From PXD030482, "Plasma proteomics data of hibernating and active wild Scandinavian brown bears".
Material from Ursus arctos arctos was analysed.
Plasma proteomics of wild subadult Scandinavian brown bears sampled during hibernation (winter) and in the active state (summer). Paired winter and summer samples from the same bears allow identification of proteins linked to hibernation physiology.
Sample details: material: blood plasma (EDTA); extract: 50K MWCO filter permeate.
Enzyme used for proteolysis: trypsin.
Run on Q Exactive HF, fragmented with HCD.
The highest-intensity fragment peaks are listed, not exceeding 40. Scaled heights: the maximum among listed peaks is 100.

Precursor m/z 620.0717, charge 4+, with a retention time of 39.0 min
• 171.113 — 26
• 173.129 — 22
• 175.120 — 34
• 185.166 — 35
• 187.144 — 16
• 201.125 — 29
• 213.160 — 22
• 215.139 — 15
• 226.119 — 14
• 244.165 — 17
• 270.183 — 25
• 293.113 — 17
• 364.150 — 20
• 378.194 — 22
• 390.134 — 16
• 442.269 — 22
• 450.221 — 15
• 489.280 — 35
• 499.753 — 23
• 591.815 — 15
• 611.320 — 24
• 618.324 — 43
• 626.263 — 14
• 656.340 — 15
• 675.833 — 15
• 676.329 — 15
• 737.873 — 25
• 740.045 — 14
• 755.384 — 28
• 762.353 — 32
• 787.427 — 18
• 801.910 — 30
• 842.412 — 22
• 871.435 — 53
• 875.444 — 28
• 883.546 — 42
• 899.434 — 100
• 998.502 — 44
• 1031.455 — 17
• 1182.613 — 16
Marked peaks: 175.120: y1 +R, 489.280: y4 +SNI, 618.324: y5 +E, 755.384: y6 +H, 378.194: y6^2, 842.412: y7 +S, 899.434: y8 +G, 450.221: y8^2, 998.502: y9 +V, 499.753: y9^2, 1182.613: y11 +AL, 591.815: y11^2, 656.340: y12^2 +E, 737.873: y13^2 +Y, 801.910: y14^2 +K, 740.045: y19^3, 762.353: b6, 875.444: b7 +I, 185.166: internal LV-CO, 213.160: internal LV, 270.183: internal LVG, 293.113: internal YE, 364.150: internal YEA, 390.134: internal MEE
Peptide candidates:
1. KMMEEIIKYEALVGSHESNIR (prob. 0.99)
Mods: none
Chemical formula: C107H177N29O34S2
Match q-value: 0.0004
Observed mass: 2476.258 Da